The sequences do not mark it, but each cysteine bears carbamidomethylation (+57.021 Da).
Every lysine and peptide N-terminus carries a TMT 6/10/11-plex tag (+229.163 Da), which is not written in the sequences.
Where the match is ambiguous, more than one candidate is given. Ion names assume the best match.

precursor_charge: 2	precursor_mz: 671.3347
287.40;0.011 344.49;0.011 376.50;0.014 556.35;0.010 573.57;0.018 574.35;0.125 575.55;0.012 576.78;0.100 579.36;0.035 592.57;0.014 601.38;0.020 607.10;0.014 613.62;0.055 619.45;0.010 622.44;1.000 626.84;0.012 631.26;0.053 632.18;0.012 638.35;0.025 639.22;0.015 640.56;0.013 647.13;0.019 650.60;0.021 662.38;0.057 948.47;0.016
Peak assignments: 574.35 (y3) | 622.44 (precursor-H3PO4++) | 662.38 (precursor-H2O++)
Best hit: GGPCS[Phospho]PTK
Confidence: 99%
Modified residues: phosphorylation on S5; Mass error: -1.3 ppm; Share of listed intensity explained: 70%; Bond coverage: 1 of 7; From protein: Membrane-associated guanylate kinase, WW and PDZ domain-containing protein 3 (Magi3, Q9EQJ9); Location: 658-665; Precursor neutral mass: 1340.655 Da

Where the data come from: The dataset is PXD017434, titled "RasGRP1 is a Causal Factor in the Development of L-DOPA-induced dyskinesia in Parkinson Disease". The origin of the sample is Mus musculus. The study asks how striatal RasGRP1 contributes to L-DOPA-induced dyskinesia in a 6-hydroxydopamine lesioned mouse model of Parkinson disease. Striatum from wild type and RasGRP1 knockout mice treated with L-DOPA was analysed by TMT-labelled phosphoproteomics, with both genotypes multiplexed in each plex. Experimental condition: material: striatum; treatment: L-DOPA; extract: phosphopeptide enrichment (Fe-NTA). Enzyme used for proteolysis: trypsin. MS/MS on Orbitrap Fusion, fragmentation by CID. Fragment m/z values are accurate only to about 0.5.